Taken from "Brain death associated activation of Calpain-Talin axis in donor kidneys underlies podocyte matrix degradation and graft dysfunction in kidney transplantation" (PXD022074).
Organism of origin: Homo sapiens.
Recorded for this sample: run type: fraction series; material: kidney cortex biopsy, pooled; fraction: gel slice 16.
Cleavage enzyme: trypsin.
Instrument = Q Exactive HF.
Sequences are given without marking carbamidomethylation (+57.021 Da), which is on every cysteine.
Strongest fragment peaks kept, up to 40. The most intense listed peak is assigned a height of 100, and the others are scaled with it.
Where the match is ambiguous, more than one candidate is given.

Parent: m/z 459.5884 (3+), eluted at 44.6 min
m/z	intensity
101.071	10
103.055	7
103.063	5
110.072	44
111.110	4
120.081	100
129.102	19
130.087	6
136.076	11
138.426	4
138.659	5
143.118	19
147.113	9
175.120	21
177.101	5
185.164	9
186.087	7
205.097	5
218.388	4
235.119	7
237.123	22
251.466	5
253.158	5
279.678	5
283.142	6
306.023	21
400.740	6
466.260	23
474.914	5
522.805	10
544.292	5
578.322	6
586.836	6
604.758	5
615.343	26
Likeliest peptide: FGQIMIENLRR (0.99)
Modifications: none
Molecular formula: C60H101N19O16S
Calculated mass: 1375.7394 Da
Precursor mass error: +2.9 ppm
Share of listed intensity explained: 51%
Backbone bonds with an ion: 7 of 10
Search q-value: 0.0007
Taxon: Homo sapiens
Precursor neutral mass: 1375.743 Da
Ions assigned:
y1	175.120
y4^2+	279.678
y6^2+	400.740
y7^2+	466.260
y8^2+	522.805
y9^2+	586.836
y10^2+	615.343
b2	205.097
y9-NH3^2+	578.322
a2	177.101
int(GQ)	186.087
imm Q	101.071
imm F	120.081